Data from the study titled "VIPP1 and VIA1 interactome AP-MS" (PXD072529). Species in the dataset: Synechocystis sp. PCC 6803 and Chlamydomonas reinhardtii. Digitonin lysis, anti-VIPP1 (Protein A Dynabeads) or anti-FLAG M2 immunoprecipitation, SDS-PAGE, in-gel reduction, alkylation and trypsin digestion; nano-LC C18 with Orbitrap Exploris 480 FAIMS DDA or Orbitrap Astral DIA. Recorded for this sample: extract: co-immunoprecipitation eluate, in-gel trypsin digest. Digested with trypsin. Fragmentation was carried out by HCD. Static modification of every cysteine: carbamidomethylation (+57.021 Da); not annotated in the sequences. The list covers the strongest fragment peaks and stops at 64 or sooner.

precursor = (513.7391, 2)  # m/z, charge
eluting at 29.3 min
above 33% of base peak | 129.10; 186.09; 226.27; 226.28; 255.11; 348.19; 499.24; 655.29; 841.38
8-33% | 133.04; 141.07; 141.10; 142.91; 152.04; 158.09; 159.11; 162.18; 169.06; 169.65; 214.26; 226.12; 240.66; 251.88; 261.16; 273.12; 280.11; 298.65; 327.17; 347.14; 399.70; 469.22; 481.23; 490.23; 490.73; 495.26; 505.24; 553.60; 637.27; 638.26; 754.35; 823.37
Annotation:
y(2)+	261.16
y(3)+	348.19
y(4)+	495.26
y(5)+	655.29
y(6)+	754.35
y(7)+	841.38
b(2)+	186.09
b(3)+	273.12
y(1)-H2O+	129.10
y(5)-H2O+	637.27
y(5)-NH3+	638.26
y(7)-H2O+	823.37
b(2)-NH3+	169.06
b(3)-H2O+	255.11
a(2)+	158.09
int. SVC	347.14
immonium C(cam)	133.04
Call: ANSVCFSNK
Conf.: 99%
Elemental formula: C42H67N13O15S; Mass error: +3.5 ppm; Explained intensity: 52%; Backbone bonds with an ion: 6 of 8; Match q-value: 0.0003; Protein match: Large ribosomal subunit protein bL28c (CHLRE_06g265800v5, A8HWS8); Location: 47-55; Order not fixed by the main ion series: A1-N2, N8-K9